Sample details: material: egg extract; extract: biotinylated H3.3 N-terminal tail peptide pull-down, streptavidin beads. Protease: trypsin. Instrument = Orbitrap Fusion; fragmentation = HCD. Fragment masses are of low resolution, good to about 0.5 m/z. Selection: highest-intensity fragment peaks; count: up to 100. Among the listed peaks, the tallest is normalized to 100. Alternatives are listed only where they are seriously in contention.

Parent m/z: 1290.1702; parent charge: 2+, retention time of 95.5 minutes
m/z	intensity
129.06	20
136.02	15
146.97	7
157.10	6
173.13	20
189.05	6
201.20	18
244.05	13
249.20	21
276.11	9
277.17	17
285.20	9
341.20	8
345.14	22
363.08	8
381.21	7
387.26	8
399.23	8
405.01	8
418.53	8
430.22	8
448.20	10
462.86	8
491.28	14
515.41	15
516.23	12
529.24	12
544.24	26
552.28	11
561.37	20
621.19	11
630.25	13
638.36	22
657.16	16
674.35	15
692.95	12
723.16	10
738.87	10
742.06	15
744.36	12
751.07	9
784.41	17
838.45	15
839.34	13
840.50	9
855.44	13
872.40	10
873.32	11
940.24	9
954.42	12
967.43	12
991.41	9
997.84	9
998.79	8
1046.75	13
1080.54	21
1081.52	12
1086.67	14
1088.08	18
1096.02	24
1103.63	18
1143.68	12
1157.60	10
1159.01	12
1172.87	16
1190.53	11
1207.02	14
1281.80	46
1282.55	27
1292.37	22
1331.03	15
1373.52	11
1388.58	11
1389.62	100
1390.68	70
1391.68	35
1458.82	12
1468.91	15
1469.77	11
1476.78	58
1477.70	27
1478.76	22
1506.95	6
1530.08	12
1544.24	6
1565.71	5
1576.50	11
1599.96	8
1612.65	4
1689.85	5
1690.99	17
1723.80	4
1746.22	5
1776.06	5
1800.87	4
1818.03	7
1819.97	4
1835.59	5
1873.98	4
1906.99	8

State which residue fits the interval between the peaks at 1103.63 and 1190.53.
The peaks are 86.90 apart, matching serine (S) with residue mass 87.03.

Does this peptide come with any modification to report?
No, nothing to report.

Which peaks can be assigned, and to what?
146.97	y1 +K
363.08	y3 +ES
491.28	y4 +K
638.36	y5 +F
838.45	y7 +SL
967.43	y8 +E
1080.54	y9 +L
1389.62	y12 +PPD
1476.78	y13 +S
738.87	y13^2+
1689.85	y15 +NV
277.17	b2 +LY
561.37	b5 +IGN
674.35	b6 +L
1103.63	b10
1190.53	b11 +S
129.06	y1-18
544.24	b5-17
744.36	b7-17
872.40	b8-18
1723.80	b16-18
249.20	a2
1086.67	b10-17 or y20-18^2+
136.02	imm. Y
1081.52	y9 13C
1390.68	y12 13C
1477.70	y13 13C

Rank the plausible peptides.
1) LYIGNLSENVSPPDLESLFKESK (almost certain, 99%)

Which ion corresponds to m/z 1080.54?
The signal at m/z 1080.54 is annotated y9: the last 9 residues (LESLFKESK), charge 1+.